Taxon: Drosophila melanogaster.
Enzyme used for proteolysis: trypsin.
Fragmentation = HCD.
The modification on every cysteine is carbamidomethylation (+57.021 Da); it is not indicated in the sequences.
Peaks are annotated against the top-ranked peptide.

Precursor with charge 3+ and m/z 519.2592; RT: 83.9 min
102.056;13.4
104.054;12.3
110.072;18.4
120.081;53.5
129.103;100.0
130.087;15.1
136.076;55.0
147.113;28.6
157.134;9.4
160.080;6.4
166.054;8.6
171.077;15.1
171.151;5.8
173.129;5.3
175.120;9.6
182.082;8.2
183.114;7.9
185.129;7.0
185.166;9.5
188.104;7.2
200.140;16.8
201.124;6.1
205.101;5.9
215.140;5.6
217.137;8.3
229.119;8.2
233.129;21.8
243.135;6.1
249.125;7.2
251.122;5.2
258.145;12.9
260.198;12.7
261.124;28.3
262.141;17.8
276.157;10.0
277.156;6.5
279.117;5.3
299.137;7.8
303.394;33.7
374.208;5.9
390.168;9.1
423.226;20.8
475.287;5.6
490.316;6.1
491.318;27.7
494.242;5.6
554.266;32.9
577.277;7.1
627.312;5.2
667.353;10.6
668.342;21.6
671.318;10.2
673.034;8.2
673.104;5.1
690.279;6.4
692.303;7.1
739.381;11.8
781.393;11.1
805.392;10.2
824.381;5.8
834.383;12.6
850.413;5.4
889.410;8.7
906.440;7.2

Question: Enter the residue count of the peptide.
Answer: 13 residues in total.

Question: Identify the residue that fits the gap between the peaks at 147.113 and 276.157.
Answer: Subtraction gives 129.044, which matches the residue mass of glutamate (E) (129.043).

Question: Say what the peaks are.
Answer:
y1 +K	147.113
y2 +E	276.157
y3 +F	423.226
y4 +M	554.266
y5 +L	667.353
y6 +N	781.393
b2 +AK	200.140
b8	889.410
y1-H2O	129.103
y1-NH3	130.087
y2-H2O	258.145
b2-NH3	183.114
int. PYE	390.168
int. PYEGEN	690.279
Imm-E	102.056
Imm-M	104.054
Imm-F	120.081
Imm-Y	136.076

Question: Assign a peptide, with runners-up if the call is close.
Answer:
#1 AKPYEGENLMFEK	90%

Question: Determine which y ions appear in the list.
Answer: y1, y2, y3, y4, y5 and y6.

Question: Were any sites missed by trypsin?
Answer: Missed cleavages: none.

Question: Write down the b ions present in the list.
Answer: b2 and b8.

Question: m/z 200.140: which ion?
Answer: m/z 200.140 is assigned as b2, that is, the first 2 residues (AK), charge 1+.